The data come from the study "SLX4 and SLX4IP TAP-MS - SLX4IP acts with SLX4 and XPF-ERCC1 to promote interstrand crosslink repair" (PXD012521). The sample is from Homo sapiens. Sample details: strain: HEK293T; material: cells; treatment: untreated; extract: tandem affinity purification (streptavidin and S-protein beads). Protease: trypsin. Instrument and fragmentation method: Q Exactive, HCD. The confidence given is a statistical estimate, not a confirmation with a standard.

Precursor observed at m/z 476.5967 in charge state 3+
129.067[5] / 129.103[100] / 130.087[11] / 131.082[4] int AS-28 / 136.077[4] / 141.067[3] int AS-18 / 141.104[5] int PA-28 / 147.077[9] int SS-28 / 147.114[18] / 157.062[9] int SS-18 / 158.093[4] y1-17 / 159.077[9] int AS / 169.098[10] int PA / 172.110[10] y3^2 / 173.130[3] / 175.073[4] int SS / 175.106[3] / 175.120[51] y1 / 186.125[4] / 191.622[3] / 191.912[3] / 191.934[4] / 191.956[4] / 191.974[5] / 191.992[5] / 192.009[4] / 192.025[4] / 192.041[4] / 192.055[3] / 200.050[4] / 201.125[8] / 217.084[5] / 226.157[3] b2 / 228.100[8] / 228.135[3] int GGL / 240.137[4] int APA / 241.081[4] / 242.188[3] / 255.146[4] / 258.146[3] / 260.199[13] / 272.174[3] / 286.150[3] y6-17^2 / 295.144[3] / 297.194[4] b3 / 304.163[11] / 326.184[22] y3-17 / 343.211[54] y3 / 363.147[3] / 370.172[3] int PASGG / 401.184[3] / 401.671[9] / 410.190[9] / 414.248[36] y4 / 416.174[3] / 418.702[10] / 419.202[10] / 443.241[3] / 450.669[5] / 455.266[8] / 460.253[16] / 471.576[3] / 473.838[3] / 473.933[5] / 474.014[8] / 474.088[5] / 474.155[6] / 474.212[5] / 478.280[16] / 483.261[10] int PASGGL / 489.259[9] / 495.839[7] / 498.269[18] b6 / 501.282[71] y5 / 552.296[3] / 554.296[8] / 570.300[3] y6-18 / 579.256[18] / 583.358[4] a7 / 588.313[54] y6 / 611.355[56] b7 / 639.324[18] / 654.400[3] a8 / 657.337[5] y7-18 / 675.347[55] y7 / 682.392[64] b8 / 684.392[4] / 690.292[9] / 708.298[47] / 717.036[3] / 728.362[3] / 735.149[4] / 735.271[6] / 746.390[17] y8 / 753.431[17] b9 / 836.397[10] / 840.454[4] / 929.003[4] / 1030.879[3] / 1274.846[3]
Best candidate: KPASGGLAASSSAPAR - 0.99
Formula: C59H102N20O21
Calculated mass: 1426.7528 Da
Cleavages seen: 11 of 15
Protein match: DNA mismatch repair protein Msh3 (MSH3, P20585)
Location: 5-20
Protein's organism: Homo sapiens
Order not shown by the fragments: K1-P2, S4-G6, P14-A15